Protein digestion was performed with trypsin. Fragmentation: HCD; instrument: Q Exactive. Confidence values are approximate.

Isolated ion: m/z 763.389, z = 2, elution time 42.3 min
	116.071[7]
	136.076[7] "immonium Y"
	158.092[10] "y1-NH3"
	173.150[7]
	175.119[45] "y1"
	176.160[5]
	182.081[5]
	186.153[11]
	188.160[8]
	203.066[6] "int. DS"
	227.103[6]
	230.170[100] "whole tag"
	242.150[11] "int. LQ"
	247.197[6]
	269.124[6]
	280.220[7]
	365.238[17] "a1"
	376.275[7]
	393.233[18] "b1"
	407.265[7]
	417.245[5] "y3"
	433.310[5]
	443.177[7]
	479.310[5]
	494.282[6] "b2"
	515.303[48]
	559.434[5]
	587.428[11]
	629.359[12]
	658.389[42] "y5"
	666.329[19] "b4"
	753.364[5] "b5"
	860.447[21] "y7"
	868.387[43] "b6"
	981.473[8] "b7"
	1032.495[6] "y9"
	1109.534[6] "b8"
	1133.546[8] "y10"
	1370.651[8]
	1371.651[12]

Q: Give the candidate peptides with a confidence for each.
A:
1. [+229.1629]-YTGDSDLQLER (confidence 99%)